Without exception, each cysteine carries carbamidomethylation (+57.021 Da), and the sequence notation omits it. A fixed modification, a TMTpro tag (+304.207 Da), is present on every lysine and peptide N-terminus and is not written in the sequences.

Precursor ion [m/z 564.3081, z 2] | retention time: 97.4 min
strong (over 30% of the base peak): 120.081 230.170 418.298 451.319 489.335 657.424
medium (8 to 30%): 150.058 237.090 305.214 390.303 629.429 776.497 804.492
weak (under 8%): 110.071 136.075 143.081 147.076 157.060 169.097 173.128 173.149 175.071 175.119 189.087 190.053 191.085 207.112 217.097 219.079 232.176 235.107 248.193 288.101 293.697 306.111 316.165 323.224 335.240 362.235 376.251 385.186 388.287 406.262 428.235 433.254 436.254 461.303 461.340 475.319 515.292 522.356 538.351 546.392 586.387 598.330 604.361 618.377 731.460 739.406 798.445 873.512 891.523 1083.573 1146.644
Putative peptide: IAPAFSSM
Posterior probability: 0.99
Modifications: only the fixed ones | Matched intensity: 67% | Source protein: Thioredoxin-like protein 1 (Txnl1, Q8CDN6) | Location: 40-47 | Measured neutral mass: 1126.602 Da | Peptide ends: one end was not made by the enzyme
Fragment annotation:
* 489.335 = b2+
* 657.424 = b4+
* 120.081 = imm. F
* 418.298 = b1+
* 150.058 = y1+
* 305.214 = whole tag
* 237.090 = y2+
* 629.429 = a4+
* 390.303 = a1+
* 804.492 = b5+
* 776.497 = a5+
* 586.387 = b3+
* 169.097 = int AP
* 175.071 = int SS
* 217.097 = int FS-H2O
* 873.512 = b6-H2O+
* 147.076 = int SS-CO
* 219.079 = y2-H2O+
* 306.111 = y3-H2O+
* 891.523 = b6+
* 461.340 = a2+
* 157.060 = int SS-H2O
* 207.112 = int FS-CO
* 235.107 = int FS
* 316.165 = int PAF

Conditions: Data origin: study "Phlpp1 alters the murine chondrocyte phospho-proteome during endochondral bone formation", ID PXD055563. Biological source: Mus musculus. Sample details: material: chondrocytes; extract: total protein (unenriched); fraction: 12. Protease: trypsin. The data come from Orbitrap Fusion Lumos.